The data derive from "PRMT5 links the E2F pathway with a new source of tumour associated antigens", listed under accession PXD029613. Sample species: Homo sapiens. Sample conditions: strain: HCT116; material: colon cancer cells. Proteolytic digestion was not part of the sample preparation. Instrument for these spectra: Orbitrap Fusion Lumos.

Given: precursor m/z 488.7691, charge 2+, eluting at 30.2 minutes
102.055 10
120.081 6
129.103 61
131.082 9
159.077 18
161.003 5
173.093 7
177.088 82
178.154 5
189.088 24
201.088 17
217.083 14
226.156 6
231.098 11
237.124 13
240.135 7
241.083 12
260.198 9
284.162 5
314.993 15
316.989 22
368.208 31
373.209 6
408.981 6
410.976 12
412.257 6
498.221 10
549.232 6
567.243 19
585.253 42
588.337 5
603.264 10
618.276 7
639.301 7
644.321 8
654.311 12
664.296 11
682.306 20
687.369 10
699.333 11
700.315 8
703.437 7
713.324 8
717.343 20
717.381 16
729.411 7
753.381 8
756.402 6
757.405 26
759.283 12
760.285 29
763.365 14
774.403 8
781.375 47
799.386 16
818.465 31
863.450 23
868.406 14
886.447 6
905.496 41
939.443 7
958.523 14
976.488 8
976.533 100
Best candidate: ASDDKTVKL
ID confidence: 0.90
Theoretical neutral mass: 975.5237 Da
Explained intensity: 24%
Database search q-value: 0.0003
Organism: Homo sapiens
Precursor neutral mass: 975.524 Da
Order not fixed by the main ion series: D4-T6, K8-L9
Interpreted peaks: 131.082 -> a2; 159.077 -> b2; 260.198 -> y2; 618.276 -> b6; 699.333 -> b7-H2O; 700.315 -> b7-NH3; 703.437 -> y6; 717.343 -> b7; 818.465 -> y7; 905.496 -> y8; 976.533 -> prec
Further peaks fit a co-eluting peptide: EEEKSPVSA [z=2] - 177.088 -> y2; 373.209 -> y4; 588.337 -> y6; 603.264 -> b5; 717.381 -> y7; 799.386 -> b7